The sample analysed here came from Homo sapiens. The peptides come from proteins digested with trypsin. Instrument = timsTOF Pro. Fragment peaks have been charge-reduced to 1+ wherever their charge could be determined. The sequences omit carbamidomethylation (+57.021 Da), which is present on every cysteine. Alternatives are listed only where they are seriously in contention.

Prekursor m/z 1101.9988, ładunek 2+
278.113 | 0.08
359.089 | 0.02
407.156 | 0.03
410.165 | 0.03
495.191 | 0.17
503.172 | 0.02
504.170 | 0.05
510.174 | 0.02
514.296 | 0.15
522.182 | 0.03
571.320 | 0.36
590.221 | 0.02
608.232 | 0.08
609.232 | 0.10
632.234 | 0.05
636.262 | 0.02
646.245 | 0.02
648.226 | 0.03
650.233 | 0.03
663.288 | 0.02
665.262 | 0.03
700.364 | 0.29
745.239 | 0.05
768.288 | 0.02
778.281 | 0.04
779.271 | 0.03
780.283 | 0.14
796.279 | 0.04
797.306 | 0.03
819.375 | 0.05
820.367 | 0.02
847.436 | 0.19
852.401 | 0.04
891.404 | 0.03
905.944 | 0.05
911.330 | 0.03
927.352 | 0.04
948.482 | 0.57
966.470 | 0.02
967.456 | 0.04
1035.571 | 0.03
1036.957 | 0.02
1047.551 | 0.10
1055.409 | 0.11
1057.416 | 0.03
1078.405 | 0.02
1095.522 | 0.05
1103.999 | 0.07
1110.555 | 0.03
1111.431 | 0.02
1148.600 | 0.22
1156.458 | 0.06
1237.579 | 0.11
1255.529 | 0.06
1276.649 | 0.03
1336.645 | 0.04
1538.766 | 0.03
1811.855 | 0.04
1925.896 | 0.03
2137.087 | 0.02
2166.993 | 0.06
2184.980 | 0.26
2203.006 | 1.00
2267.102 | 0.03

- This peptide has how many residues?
  The peptide is 19 residues long.

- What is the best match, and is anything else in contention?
  NYDQSGDFQTVTFEGPEIR, 99%

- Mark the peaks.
  278.113 (b2); 407.156 (int(YDQ)); 504.170 (b4-NH3); 514.296 (y4); 571.320 (y5); 590.221 (b5-H2O); 608.232 (b5); 648.226 (b6-NH3); 665.262 (b6); 700.364 (y6); 780.283 (b7); 847.436 (y7); 905.944 (y16²⁺); 927.352 (b8); 948.482 (y8); 1047.551 (y9); 1055.409 (b9); 1148.600 (y10); 1156.458 (b10); 1255.529 (b11); 1276.649 (y11); 1538.766 (y13); 1925.896 (y17); 2203.006 (prec)

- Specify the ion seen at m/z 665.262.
  Identity of m/z 665.262: b6 - the first 6 residues (NYDQSG), charge 1+.

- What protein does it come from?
  Collagen alpha-1(XIV) chain (COL14A1, Q05707), residues 1332 to 1350.

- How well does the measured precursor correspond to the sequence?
  Compared with the calculated m/z (1102.0005), the error amounts to -1.6 ppm.

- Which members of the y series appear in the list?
  y4, y5, y6, y7, y8, y9, y10, y11, y13, y16 and y17.